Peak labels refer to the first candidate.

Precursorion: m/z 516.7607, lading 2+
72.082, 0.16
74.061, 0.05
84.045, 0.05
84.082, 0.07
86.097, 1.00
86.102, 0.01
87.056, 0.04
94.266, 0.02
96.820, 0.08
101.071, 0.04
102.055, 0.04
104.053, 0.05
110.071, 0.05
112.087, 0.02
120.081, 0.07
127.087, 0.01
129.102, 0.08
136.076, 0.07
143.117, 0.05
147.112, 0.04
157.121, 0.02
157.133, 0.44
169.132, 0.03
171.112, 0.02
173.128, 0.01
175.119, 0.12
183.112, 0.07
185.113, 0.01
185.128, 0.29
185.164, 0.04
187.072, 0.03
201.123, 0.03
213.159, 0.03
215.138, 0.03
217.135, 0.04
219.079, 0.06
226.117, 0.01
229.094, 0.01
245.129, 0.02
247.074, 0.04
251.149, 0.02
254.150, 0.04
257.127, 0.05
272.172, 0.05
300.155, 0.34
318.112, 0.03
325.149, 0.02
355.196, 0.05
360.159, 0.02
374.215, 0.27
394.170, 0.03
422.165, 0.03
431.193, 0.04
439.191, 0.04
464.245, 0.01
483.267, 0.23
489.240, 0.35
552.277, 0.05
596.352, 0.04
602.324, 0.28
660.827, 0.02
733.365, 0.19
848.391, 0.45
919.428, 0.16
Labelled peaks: 86.097 (immonium L/I), 104.053 (immonium M), 112.087 (immonium R-NH3), 157.133 (a2+), 175.119 (y1+), 185.128 (b2+), 187.072 (internal AD), 217.135 (internal ML-CO), 219.079 (internal DM-CO), 245.129 (internal ML), 247.074 (internal DM), 300.155 (b3+), 318.112 (internal ADM), 360.159 (internal DML), 374.215 (y4+), 431.193 (b4+), 489.240 (y5+), 602.324 (y6+), 733.365 (y7+), 848.391 (y8+), 919.428 (y9+)
Best hit: LADMLDGAAR
Est. probability: 99%
Molecular formula: C42H73N13O15S
Monoisotopic mass: 1031.5070 Da
Bond coverage: 7 of 9
Measured neutral mass: 1031.507 Da
Order not fixed by the main ion series: G7-A9

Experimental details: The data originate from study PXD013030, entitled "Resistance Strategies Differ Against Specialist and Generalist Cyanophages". Experimental condition: organism: Synechococcus; treatment: cyanophage infection. Proteolysis was carried out with trypsin. Fragment spectra were generated by HCD and measured on Q Exactive.